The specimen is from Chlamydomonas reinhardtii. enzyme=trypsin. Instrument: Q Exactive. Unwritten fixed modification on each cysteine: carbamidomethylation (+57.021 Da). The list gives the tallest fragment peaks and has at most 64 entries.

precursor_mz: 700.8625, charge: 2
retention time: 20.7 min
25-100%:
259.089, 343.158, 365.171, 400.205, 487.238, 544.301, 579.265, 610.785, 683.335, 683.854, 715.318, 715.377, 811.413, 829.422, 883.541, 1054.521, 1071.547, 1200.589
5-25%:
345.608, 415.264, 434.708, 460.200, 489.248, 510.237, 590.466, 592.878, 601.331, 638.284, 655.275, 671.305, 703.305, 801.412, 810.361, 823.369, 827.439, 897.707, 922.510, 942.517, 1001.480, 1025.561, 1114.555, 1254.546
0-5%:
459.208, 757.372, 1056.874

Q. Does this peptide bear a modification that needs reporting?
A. No reportable modification.

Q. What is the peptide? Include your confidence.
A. TVEEINNAINQR
Match confidence: confident

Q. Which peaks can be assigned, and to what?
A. 601.331 = y5, 715.377 = y6, 829.422 = y7, 942.517 = y8, 1071.547 = y9, 1200.589 = y10, 459.208 = b4, 1054.521 = y9-NH3

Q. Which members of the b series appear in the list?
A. b4.

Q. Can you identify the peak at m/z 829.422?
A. m/z 829.422 corresponds to y7, i.e. the last 7 residues (NNAINQR), charge 1+.

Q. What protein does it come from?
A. Intraflagellar transport protein 81 (IFT81, Q68RJ5), residues 490 to 501.